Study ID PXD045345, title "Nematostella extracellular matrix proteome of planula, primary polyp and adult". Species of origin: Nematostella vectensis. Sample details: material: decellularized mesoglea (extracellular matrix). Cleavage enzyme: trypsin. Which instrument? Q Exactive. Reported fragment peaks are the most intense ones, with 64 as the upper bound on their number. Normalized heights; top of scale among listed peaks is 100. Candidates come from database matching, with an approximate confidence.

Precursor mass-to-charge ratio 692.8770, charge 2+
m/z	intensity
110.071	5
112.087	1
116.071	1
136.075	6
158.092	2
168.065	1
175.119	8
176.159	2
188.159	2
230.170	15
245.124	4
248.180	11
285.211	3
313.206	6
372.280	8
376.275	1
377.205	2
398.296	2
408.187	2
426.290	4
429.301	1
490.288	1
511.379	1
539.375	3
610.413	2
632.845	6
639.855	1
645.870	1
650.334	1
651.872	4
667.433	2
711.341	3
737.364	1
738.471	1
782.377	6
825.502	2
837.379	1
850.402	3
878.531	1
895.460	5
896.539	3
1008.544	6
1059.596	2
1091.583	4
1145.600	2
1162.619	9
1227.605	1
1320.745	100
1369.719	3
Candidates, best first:
* [TMT6plex]-M[Oxidation]IIAGASAYSR (99%)
Chemical formula: C57[13C]4H102N15[15N]O18S
Theoretical neutral mass: 1383.7383 Da
Error: +0.8 ppm
Bond coverage: 5 of 10
Protein match: glycine hydroxymethyltransferase (NEMVEDRAFT_v1g184037, A7S060)
Taxon: Nematostella vectensis
Fragment annotation: 175.119: y1; 711.341: y7; 782.377: y8; 895.460: y9; 1008.544: y10; 377.205: b1; 490.288: b2; 158.092: y1-NH3; 245.124: y2-NH3; 408.187: y3-NH3; 426.290: b2-CH4SO; 539.375: b3-CH4SO; 610.413: b4-CH4SO; 667.433: b5-CH4SO; 738.471: b6-CH4SO; 825.502: b7-CH4SO; 896.539: b8-CH4SO; 1059.596: b9-CH4SO; 112.087: immonium R-NH3; 136.075: immonium Y; 230.170: intact tag